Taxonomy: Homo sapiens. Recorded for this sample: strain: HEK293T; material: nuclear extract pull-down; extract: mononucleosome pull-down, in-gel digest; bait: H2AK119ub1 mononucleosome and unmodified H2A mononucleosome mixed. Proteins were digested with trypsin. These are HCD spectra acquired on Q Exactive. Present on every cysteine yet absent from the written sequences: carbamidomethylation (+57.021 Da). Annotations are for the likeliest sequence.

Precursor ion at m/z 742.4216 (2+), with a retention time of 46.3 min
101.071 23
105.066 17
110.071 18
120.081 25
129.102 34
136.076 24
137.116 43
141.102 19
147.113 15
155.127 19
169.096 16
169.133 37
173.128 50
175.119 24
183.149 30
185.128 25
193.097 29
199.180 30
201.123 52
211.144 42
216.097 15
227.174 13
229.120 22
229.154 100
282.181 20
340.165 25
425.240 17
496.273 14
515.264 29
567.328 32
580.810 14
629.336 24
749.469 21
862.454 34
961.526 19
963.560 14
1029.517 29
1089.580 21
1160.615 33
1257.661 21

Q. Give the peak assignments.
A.
185.128: y1 +R[Label:13C(6)15N(4)]
567.328: y4 +PWV
862.454: y7 +SAH
961.526: y8 +V
1089.580: y9 +Q
1160.615: y10 +A
580.810: y10^2
211.144: b2 +LP
183.149: a2
282.181: int PLA
101.071: immonium Q
110.071: immonium H

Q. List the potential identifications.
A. LPLAQVSAHPWVR[Label:13C(6)15N(4)]
Assignment confidence: 0.99

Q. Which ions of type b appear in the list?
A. b2.